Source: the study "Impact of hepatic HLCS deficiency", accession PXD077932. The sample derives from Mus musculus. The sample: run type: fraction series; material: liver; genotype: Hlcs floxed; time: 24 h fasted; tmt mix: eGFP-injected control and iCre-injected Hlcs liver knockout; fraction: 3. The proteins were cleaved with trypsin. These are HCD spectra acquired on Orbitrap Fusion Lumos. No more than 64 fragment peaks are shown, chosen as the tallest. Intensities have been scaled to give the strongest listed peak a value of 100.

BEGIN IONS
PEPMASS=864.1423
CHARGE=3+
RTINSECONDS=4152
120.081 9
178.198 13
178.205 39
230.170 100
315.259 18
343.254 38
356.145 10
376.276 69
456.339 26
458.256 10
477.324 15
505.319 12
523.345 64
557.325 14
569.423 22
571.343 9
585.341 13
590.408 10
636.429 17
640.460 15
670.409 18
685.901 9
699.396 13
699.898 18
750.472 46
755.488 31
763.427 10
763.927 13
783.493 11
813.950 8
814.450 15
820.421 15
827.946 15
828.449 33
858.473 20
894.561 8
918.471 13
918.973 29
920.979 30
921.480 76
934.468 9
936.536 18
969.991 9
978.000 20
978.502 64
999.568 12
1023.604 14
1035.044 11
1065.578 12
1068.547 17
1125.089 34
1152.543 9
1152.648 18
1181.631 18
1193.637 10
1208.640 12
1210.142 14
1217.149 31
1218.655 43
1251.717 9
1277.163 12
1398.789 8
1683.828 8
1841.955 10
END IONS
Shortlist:
* [+229.1629]-LILADREEVEQEADNIFK[+229.1629] - very high
Mods: a TMT 6/10/11-plex tag on the N-terminus and a TMT 6/10/11-plex tag on K18; Calculated monoisotopic mass: 2589.4056 Da; Share of listed intensity explained: 51%; Cleavages seen: 13 of 17; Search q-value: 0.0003; Source protein: Diphthine methyl ester synthase (Dph5, Q9CWQ0); Stretches of unproven order: R6-E8, V9-E10, A13-D14
Labelled peaks: y1 = 376.276 | y2 = 523.345 | y3 = 636.429 | y4 = 750.472 | y6 = 936.536 | y7 = 1065.578 | y8 = 1193.637 | y13++ = 918.471 | b1 = 343.254 | b2 = 456.339 | b3 = 569.423 | b4 = 640.460 | b5 = 755.488 | b8++ = 585.341 | b10++ = 699.396 | b11++ = 763.427 | b12++ = 827.946 | b14++ = 920.979 | b15++ = 978.000 | b6-NH3 = 894.561 | b7-NH3 = 1023.604 | b8-NH3 = 1152.648 | b9-NH3 = 1251.717 | a1 = 315.259 | parent-NH3+++ = 858.473 | immonium F = 120.081 | cleaved tag = 230.170 | b10++ isotope = 699.898 | b11++ isotope = 763.927